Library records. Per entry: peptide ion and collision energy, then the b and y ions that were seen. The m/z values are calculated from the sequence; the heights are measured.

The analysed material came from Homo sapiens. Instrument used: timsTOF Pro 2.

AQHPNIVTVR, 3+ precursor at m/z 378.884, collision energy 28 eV
274.187,60 "y2"
337.162,62 "b3"
375.235,80 "y3"
474.303,71 "y4"
548.258,57 "b5"
661.342,42 "b6"
701.430,100 "y6"
798.483,57 "y7"

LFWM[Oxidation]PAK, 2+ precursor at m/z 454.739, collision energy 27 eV
315.203,81 "y3"
447.239,31 "b3"
462.238,33 "y4"
648.317,100 "y5"
795.386,43 "y6"

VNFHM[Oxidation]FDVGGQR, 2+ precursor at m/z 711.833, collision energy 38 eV
417.220,57 "y4"
498.246,56 "b4"
516.289,69 "y5"
631.316,44 "y6"
645.281,100 "b5"
778.384,86 "y7"
907.377,40 "b7"
925.420,15 "y8"
1006.445,40 "b8"
1062.479,7 "y9"
1063.467,48 "b9"

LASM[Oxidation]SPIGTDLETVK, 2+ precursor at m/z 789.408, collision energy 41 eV
272.160,23 "b3"
476.271,52 "y4"
506.228,57 "b5"
589.356,70 "y5"
704.383,9 "y6"
716.365,31 "b7"
773.386,100 "b8"
805.430,35 "y7"
862.452,33 "y8"
874.434,10 "b9"
975.536,16 "y9"
989.461,29 "b10"
1072.589,22 "y10"
1159.620,17 "y11"
1231.588,15 "b12"
1306.656,30 "y12"

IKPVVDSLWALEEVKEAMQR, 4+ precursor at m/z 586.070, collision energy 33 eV
303.178,100 "y2"
381.700,48 "y6++"
560.277,55 "y9++"
616.819,76 "y10++"
634.298,47 "y5"
652.337,44 "y11++"
652.403,72 "b6"
739.435,78 "b7"
745.377,58 "y12++"
762.393,40 "y6"
852.519,19 "b8"
861.461,26 "y7"
902.949,24 "y15++"
990.504,16 "y8"
1119.546,34 "y9"
1303.667,41 "y11"

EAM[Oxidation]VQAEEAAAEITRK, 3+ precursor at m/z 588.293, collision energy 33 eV
404.262,62 "y3"
494.775,9 "y9++"
559.296,84 "y10++"
646.388,100 "y5"
658.844,79 "y12++"
708.378,70 "y13++"
717.425,56 "y6"
781.896,97 "y14++"
788.462,58 "y7"
904.372,26 "b8"
988.542,48 "y9"
1046.446,38 "b10"

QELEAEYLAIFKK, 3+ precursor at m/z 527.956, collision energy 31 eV
268.184,57 "y4++"
275.208,57 "y2"
360.244,79 "y6++"
371.193,70 "b3"
422.276,49 "y3"
535.360,42 "y4"
541.816,43 "y9++"
571.272,15 "b5"
606.337,64 "y10++"
606.397,100 "y5"
662.879,38 "y11++"
700.315,27 "b6"
719.481,42 "y6"
863.378,40 "b7"
882.545,77 "y7"
976.462,48 "b8"
1011.587,35 "y8"
1082.625,30 "y9"

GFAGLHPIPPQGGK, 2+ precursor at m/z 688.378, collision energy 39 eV
261.156,54 "y3"
276.134,85 "b3"
446.240,54 "b5"
583.299,100 "b6"
583.320,77 "y6"
680.352,8 "b7"
696.404,90 "y7"
793.436,52 "b8"
793.457,53 "y8"
930.516,60 "y9"
1115.600,42 "b11"

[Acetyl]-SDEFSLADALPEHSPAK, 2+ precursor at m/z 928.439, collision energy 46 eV
245.077,33 "b2"
315.203,32 "y3"
374.119,58 "b3"
402.235,45 "y4"
521.188,35 "b4"
539.294,20 "y5"
608.220,100 "b5"
668.336,42 "y6"
721.304,23 "b6"
765.389,60 "y7"
792.341,48 "b7"
878.473,28 "y8"
949.510,46 "y9"
978.405,27 "b9"
1064.537,25 "y10"
1091.489,24 "b10"
1135.574,24 "y11"
1248.658,18 "y12"
1335.690,33 "y13"
1482.759,18 "y14"

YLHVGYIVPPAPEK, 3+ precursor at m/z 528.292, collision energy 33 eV
276.155,100 "y2"
414.214,89 "b3"
513.282,59 "b4"
541.298,80 "y5"
570.303,54 "b5"
638.351,59 "y6"
733.367,43 "b6"
846.451,72 "b7"
945.519,100 "b8"